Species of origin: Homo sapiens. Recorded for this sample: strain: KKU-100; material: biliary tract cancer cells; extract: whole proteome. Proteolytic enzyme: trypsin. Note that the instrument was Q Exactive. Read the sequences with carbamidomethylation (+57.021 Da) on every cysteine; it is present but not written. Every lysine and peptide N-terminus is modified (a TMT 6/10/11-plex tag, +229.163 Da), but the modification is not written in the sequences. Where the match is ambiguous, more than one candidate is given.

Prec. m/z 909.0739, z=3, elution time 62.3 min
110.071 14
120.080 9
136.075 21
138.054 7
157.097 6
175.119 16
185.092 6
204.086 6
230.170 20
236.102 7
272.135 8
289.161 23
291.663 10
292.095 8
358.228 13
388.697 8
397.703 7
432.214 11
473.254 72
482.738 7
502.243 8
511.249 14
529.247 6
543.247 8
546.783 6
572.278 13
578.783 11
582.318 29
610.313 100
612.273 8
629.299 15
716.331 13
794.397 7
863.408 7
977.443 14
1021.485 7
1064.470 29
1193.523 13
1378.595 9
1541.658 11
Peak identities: y1 (175.12); y2 (289.16); y5 (572.28); y6 (629.30); y7 (716.33); y10 (977.44); y11 (1064.47); y12 (1193.52); y14 (1378.60); y15 (1541.66); b1 (358.23); b2 (473.25); b3 (610.31); b5 (794.40); b5^2 (397.70); b8^2 (543.25); y2-NH3 (272.14); y6-NH3 (612.27); b5-H2O^2 (388.70); b6-H2O^2 (432.21); b8-CH4SO (1021.49); a3 (582.32); internal GV (157.10); internal PS (185.09); internal SM[Oxidation]G (292.10); immonium H (110.07); immonium F (120.08); immonium Y (136.08); intact tag (230.17)
Ranking:
#1 QDHPSSM[Oxidation]GVYGQESGGFSGPGENR (prob. 99%)
Modifications: oxidation on M7
Elemental formula: C110[13C]4H170N33[15N]O42S
Monoisotopic mass: 2724.2037 Da
Precursor error: -1.4 ppm
Intensity explained: 85%
Bonds covered: 15 of 23
Species: Homo sapiens
Precursor neutral mass: 2724.200 Da
Stretches of unproven order: P4-S5, S6-G8, G11-Q12, G15-F17, P20-E22